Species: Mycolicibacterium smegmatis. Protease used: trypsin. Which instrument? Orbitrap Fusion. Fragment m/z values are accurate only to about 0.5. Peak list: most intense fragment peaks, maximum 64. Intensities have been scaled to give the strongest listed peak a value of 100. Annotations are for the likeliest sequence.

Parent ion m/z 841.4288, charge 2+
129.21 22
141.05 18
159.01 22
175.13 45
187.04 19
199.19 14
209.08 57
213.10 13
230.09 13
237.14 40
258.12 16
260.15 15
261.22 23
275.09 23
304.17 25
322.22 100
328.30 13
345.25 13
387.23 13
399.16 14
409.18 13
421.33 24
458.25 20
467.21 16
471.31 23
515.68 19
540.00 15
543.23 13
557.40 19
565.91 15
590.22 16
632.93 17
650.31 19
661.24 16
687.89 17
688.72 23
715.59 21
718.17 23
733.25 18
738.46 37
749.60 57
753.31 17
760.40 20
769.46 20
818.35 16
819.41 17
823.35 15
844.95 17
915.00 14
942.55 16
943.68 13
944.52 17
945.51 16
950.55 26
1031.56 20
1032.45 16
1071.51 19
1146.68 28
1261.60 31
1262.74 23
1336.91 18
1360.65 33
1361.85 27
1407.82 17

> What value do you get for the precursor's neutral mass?
The calculation (m/z − 1.00728) × 2 returns 1680.843 Da.

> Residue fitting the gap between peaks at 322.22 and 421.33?
Spacing 99.11 -> valine (V), residue mass 99.07.

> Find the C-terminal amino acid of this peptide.
The residue is arginine (R).

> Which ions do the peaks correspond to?
322.22 b3 | 749.60 y14^2 | 175.13 y1 | 738.46 b7 | 1360.65 y13 | 1261.60 y12 | 1146.68 y11 | 304.17 b3-H2O | 421.33 b4 | 1262.74 y12 M+1 | 760.40 y7 | 1031.56 y10 | 944.52 y9 | 1032.45 y10 M+1 | 661.24 y6 | 543.23 y5-NH3

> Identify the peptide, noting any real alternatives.
ALHVDDSALVTGVNDR
Estimated confidence: 99%